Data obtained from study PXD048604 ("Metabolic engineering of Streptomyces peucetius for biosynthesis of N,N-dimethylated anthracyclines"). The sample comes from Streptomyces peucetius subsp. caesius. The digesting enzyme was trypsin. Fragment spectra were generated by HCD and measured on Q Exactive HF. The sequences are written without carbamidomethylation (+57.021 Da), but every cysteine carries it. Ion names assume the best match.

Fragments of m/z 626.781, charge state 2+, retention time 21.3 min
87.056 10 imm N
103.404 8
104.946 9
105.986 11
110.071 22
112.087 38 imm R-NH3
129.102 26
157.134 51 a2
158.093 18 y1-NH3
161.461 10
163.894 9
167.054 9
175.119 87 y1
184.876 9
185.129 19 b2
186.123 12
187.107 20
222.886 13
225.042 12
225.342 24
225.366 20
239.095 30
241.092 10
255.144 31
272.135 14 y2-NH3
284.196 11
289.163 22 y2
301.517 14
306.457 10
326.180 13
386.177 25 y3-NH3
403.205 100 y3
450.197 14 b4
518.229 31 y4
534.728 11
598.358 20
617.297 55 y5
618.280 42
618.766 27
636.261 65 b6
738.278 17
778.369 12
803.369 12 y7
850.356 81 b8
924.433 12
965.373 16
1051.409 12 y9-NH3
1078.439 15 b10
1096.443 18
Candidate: ALNEADVDNNR and a sodium ion in place of a proton (+21.982 Da), position not fixed by the fragments - 0.90
Neutral mass: 1251.547 Da